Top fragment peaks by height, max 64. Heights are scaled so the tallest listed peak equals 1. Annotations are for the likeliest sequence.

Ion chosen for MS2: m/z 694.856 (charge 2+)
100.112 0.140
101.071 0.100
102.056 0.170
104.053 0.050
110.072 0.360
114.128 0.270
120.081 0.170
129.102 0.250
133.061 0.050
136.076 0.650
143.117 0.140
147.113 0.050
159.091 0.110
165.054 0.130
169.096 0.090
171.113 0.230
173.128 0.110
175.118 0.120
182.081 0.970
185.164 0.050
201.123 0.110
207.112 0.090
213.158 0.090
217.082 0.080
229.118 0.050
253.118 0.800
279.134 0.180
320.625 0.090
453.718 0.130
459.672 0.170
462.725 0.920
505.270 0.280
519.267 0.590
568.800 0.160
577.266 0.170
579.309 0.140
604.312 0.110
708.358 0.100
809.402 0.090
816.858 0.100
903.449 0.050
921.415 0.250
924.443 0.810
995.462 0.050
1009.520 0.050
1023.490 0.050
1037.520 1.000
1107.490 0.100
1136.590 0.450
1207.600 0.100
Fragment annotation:
m/z 182.081: y1 +Y
m/z 253.118: y2 +A
m/z 708.358: b6
m/z 809.402: b7 +T
m/z 924.443: b8 +D
m/z 462.725: b8^2+
m/z 1037.520: b9 +I
m/z 519.267: b9^2+
m/z 1136.590: b10 +V
m/z 568.800: b10^2+
m/z 604.312: b11^2+ +A
m/z 453.718: b8-H2O^2+
m/z 143.117: internal VA-CO
m/z 171.113: internal VA
m/z 185.164: internal IV-CO
m/z 201.123: internal DI-CO
m/z 213.158: internal IV
m/z 217.082: internal TD
m/z 229.118: internal DI
m/z 102.056: Imm-E
m/z 110.072: Imm-H
m/z 136.076: Imm-Y
Candidate: KHEAIETDIVAY [almost certain]
Formula: C62H97N15O21 | Calculated monoisotopic mass: 1387.6983 Da | Share of listed intensity explained: 70% | Cleavages seen: 6 of 11 | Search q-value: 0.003 | Protein: Spectrin beta chain (Sptbn2, Q68FG2) | Species: Mus musculus | Neutral mass: 1387.697 Da | Termini: one end was not made by the enzyme

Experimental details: Sample organism: Mus musculus. The sample: material: brain. Proteins were proteolysed with trypsin. Mass spectrometer used: Q Exactive.